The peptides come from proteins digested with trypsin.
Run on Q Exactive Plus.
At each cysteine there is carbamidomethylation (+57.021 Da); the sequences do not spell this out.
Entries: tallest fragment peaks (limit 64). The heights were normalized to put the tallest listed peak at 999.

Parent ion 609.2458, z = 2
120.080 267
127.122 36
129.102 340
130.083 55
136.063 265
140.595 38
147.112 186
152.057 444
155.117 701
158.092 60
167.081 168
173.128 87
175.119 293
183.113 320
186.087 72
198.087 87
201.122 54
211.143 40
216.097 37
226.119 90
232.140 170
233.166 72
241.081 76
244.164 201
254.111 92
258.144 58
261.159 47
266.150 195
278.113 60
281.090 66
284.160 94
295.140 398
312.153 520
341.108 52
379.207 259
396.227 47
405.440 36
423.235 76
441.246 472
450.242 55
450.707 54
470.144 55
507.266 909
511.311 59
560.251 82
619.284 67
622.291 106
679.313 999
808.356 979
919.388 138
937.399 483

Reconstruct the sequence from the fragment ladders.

From precursor m/z 609.2458 and charge 2+, the neutral mass comes to 1216.477 Da.

The y series is read from the C-terminus and starts from water plus a proton (19.018):
y1 175.119: +156.101 = R
y2 232.140: +57.021 = G
y3 379.207: +147.067 = F
y4 450.242: +71.035 = A
y5 507.266: +57.024 = G
y6 622.291: +115.025 = D
y7 679.313: +57.022 = G
y8 808.356: +129.043 = E
y9 937.399: +129.043 = E
Between the last y ion and the whole peptide (MH+): 280.09 = a gap that this step does not resolve

These singly charged ions give only part of the sequence: <gap 280.09>EEGDGAFGR.

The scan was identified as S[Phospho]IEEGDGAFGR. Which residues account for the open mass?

S[Phospho]I weighs 280.082, for the gap of 280.09.
Its calculated mass is 1216.476 Da, and the precursor gives 1216.477.

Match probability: 0.99
Explained peaks: 120.08 imm(F); 158.09 y1-NH3; 175.12 y1; 183.11 b2-H3PO4; 232.14 y2; 281.09 b2; 312.15 b3-H3PO4; 379.21 y3; 450.24 y4; 507.27 y5; 560.25 prec-H3PO4++; 622.29 y6; 679.31 y7; 808.36 y8; 919.39 y9-H2O; 937.40 y9